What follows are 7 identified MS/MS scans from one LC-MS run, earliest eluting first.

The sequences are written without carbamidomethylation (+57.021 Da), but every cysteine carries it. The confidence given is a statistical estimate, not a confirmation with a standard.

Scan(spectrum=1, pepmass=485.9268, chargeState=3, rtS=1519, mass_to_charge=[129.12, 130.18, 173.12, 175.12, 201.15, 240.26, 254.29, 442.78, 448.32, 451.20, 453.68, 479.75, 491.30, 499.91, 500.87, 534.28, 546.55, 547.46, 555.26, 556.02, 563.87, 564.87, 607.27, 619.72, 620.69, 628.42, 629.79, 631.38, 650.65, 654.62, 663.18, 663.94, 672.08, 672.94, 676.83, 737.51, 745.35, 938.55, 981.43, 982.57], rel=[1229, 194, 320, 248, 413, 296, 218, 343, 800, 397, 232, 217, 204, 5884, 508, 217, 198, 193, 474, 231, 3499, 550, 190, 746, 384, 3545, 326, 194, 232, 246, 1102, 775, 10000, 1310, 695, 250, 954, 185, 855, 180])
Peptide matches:
1) ISEKPRPNSGQSR - almost certain
Fragment ions:
173.12  a2
175.12  y1
201.15  b2
451.20  y8^2+
499.91  y9^2+
534.28  y5
555.26  b5
563.87  y10^2+
628.42  y11^2+
663.18  y12-H2O^2+ or y12-NH3^2+
672.08  y12^2+
745.35  y7
981.43  y9-NH3
982.57  y9-NH3 isotope

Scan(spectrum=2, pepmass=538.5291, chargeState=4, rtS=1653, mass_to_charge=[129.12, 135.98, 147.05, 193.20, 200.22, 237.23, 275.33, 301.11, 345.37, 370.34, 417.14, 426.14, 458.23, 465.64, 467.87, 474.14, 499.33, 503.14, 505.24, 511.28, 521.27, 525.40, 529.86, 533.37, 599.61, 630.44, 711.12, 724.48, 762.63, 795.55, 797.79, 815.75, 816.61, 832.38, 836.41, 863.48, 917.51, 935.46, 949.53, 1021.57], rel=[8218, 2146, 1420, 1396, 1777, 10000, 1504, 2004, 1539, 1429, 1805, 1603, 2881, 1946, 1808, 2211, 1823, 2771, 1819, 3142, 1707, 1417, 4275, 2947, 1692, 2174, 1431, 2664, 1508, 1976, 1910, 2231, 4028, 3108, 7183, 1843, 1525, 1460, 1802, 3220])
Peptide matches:
1) TYGAKPIEGAAASSSQEEVKK - highly likely
Fragment ions:
129.12  y1-H2O
135.98  imm(Y)
147.05  y1
237.23  a2
275.33  y2
467.87  y8^2+
503.14  y4 or b5-H2O
511.28  y9^2+
521.27  b5
711.12  y14^2+
815.75  y16^2+ or b17-H2O^2+
917.51  b9
1021.57  y9

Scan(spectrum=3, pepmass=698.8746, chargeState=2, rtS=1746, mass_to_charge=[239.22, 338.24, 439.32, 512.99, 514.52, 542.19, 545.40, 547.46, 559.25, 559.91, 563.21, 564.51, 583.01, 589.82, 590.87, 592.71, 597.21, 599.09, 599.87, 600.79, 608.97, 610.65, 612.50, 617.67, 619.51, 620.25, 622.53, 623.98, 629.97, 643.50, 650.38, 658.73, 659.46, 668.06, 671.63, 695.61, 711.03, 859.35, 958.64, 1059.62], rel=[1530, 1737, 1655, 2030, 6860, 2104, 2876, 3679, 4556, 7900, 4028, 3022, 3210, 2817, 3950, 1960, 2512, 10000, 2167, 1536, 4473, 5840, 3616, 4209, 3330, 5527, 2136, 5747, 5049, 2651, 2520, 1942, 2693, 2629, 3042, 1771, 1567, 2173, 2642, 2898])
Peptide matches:
1) TVHTTVQEVTGPK - highly likely
Fragment ions:
338.24  b3
439.32  b4
599.09  y11^2+
958.64  y9
1059.62  y10

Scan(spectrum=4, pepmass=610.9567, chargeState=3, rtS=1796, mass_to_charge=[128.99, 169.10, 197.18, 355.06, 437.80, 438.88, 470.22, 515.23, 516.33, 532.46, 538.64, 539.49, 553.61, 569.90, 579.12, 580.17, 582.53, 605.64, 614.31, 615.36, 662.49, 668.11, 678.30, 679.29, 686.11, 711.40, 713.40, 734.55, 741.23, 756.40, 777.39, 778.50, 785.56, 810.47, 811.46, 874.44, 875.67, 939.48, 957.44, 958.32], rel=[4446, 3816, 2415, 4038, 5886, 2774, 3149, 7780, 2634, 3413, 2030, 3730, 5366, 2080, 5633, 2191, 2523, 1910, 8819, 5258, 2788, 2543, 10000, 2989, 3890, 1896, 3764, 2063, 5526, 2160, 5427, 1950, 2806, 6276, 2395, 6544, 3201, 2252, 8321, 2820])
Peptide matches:
1) GDVKDPETDPVVQM(+15.99)ER - highly likely
Fragment ions:
437.80  y7^2+
470.22  b9-H2O^2+
515.23  b5
516.33  b5 isotope
553.61  y14^3+
579.12  y4
580.17  y4 isotope
678.30  y5
679.29  y5 isotope
741.23  b7
777.39  y6
778.50  y6 isotope
874.44  y7
939.48  b9-H2O
957.44  b9
958.32  b9 isotope

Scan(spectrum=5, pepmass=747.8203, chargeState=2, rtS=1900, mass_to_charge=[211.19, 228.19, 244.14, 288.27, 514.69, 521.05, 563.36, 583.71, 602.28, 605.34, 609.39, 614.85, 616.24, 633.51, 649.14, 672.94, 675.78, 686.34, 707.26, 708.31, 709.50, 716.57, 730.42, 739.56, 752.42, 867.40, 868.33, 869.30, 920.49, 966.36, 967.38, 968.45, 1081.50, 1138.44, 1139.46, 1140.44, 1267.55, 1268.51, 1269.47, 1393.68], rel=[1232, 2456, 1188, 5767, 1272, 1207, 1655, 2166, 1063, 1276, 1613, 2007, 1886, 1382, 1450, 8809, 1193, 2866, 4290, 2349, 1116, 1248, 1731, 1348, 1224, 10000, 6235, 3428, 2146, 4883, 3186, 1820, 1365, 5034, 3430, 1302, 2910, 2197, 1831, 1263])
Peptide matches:
1) LNEGDVCGSCDLR - almost certain
Fragment ions:
211.19  b2-NH3
228.19  b2
288.27  y2
563.36  y4
707.26  y6
708.31  y6 isotope
867.40  y7
868.33  y7 isotope
966.36  y8
967.38  y8 isotope
1081.50  y9
1138.44  y10
1139.46  y10 isotope
1267.55  y11
1268.51  y11 isotope

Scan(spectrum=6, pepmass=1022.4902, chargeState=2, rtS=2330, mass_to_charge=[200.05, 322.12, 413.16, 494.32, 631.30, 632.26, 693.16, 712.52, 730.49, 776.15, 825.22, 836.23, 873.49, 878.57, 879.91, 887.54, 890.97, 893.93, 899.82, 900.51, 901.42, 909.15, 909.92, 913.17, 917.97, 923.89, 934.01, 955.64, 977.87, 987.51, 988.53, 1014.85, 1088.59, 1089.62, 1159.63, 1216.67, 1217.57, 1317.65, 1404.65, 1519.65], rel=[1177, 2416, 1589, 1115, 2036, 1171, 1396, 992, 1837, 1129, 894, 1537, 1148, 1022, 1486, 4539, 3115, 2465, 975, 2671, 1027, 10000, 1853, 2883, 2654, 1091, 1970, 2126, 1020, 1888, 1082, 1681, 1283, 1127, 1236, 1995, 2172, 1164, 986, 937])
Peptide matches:
1) NIPAEDSTGATSGLVHGDFR - almost certain
Fragment ions:
200.05  a2
322.12  y2
494.32  y4
631.30  y5
730.49  y6
776.15  b16^2+
825.22  y16^2+
900.51  y8
901.42  y8 isotope
909.15  y18^2+
987.51  y9
988.53  y9 isotope
1088.59  y10
1159.63  y11
1216.67  y12
1317.65  y13
1404.65  y14
1519.65  y15

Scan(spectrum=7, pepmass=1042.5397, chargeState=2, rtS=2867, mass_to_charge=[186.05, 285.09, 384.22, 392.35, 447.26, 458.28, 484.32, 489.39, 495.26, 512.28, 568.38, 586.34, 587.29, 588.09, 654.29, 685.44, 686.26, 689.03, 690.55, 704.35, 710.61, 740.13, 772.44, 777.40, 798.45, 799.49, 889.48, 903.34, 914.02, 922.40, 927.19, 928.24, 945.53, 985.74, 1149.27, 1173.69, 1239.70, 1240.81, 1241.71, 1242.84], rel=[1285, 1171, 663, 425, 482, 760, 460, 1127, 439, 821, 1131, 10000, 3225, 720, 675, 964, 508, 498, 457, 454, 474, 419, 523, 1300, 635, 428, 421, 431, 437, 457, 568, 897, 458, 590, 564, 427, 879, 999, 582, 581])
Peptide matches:
1) ANVVQAQSDMLEIVPPGTSK - almost certain
Fragment ions:
186.05  b2
285.09  b3
384.22  b4
392.35  y4
484.32  a5
489.39  y5
495.26  b5-NH3
512.28  b5
568.38  y6-H2O
586.34  y6
587.29  y6 isotope
685.44  y7
686.26  y7 isotope

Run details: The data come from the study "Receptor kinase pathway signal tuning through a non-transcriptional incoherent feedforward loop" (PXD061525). This sample is of Arabidopsis thaliana origin. Anti-GFP immunoprecipitation of MAKR5-GFP, SDS-PAGE, in-gel trypsin digestion (5 lane slices for shotgun, or MAKR5 band for phospho analysis); nano-LC C18 on an Orbitrap Fusion, DDA top speed, HCD, ion-trap MS2. Sample details: treatment: CLE45 peptide; material: roots; dose: 20 nM; time: 3 h treatment; extract: anti-GFP immunoprecipitate, gel lane 15-250 kDa. Protein cleavage by trypsin. Spectra from Orbitrap Fusion. Fragment m/z values are accurate only to about 0.5.